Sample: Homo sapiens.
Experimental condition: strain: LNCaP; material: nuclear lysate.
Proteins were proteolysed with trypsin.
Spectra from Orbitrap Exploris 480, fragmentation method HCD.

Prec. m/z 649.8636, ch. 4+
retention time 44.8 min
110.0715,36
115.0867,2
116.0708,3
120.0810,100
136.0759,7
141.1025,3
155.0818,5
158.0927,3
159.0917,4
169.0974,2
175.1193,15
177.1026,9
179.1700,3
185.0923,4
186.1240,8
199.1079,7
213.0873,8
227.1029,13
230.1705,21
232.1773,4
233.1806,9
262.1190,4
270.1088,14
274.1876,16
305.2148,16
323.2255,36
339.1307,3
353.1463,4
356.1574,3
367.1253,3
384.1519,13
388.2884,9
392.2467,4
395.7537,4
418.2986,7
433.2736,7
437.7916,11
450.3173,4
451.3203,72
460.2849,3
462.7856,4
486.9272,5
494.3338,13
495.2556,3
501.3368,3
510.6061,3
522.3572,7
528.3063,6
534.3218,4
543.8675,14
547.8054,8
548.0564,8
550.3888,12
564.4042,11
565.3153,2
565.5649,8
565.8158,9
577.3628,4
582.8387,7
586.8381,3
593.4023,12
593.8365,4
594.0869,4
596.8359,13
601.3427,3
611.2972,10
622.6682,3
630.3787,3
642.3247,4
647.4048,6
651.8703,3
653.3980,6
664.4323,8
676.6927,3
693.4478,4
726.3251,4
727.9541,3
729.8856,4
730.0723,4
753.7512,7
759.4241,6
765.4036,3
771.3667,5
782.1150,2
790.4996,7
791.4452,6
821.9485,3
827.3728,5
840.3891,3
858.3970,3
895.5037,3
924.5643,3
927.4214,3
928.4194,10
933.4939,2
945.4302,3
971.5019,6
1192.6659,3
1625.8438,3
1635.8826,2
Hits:
- (tmtpro)-K(tmtpro)HLVVPGDTITTDTGFMR (99%)
Modifications: a TMTpro tag on the N-terminus and a TMTpro tag on K1 | Chemical formula: C103[13C]14H192N26[15N]4O33S | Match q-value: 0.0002 | From protein: Exosome complex component RRP4 (EXOSC2, Q13868) | Residues whose order the peaks leave open: K1-H2, P6-D8, T9-I10, T14-M17
Peak labels: 110.07 (imm(H)); 120.08 (imm(F)); 158.09 (y1-NH3); 175.12 (y1); 270.11 (internal-PGD); 305.21 (tag ion); 437.79 (b2++); 494.33 (b3++); 543.87 (b4++); 593.40 (b5++); 611.30 (y5); 726.33 (y6); 727.95 (b8++); 827.37 (y7); 928.42 (y8)